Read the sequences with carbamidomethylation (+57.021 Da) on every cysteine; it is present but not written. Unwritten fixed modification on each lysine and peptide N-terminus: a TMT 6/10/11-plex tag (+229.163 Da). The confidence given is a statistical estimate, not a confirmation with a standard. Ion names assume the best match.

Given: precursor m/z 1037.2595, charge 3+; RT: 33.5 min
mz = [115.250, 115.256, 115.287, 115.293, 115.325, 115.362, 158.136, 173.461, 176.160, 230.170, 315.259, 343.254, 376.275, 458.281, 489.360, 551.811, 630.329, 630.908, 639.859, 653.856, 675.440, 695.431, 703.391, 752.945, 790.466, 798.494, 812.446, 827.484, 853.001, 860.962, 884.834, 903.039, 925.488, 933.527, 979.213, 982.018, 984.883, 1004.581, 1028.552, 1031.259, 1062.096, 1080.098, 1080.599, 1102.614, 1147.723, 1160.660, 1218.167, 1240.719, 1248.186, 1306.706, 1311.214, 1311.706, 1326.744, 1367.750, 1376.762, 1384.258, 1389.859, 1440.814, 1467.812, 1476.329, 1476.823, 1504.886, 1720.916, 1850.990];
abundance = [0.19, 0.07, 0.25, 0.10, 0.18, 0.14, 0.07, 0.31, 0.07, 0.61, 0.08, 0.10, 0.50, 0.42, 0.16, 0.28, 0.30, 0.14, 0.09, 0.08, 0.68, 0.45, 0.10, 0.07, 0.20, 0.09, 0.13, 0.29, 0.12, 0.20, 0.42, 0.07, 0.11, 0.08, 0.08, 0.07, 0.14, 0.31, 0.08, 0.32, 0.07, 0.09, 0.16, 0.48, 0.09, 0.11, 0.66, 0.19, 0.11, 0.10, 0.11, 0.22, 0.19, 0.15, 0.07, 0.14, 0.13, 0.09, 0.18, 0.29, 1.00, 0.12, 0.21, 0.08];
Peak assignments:
| m/z | ion |
|---|---|
| 230.170 | intact tag |
| 315.259 | a_1 |
| 343.254 | b_1 |
| 376.275 | y_1 |
| 458.281 | b_2 |
| 489.360 | y_2 |
| 551.811 | b_6++ |
| 630.329 | b_4 |
| 630.908 | y_6++ |
| 653.856 | b_8++ |
| 675.440 | y_3 |
| 695.431 | y_7++ |
| 703.391 | b_9++ |
| 752.945 | y_8++ |
| 790.466 | y_4 |
| 853.001 | y_10++ |
| 860.962 | b_12++ |
| 884.834 | y_17+++ |
| 925.488 | b_13++ |
| 982.018 | b_14++ |
| 1004.581 | y_13++ |
| 1031.259 | precursor-H2O+++ |
| 1062.096 | y_14++ |
| 1102.614 | b_6 |
| 1147.723 | y_5 |
| 1160.660 | b_15++ |
| 1218.167 | b_16++ |
| 1240.719 | y_15++ |
| 1306.706 | b_8 |
| 1311.214 | b_17++ |
| 1311.706 | b_17++ isotope |
| 1326.744 | y_17++ |
| 1367.750 | b_18++ |
| 1384.258 | y_18++ |
| 1389.859 | y_7 |
| 1504.886 | y_8 |
| 1720.916 | b_12 |
Candidate sequences:
  IDGDKDGFVTVDELKDWIK	99%
Molecular formula: C131[13C]16H233N27[15N]4O41 | Theoretical neutral mass: 3108.7518 Da | Share of listed intensity explained: 66% | Backbone bonds with an ion: 15 of 18 | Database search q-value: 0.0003 | Protein: Calumenin (CALU, O43852) | Residues: 80-98 | Species: Homo sapiens

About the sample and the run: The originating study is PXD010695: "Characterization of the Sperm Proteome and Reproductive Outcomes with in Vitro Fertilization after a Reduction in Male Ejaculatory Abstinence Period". Sample from Homo sapiens. The protease used was trypsin. Spectra from Orbitrap Fusion, fragmentation method HCD.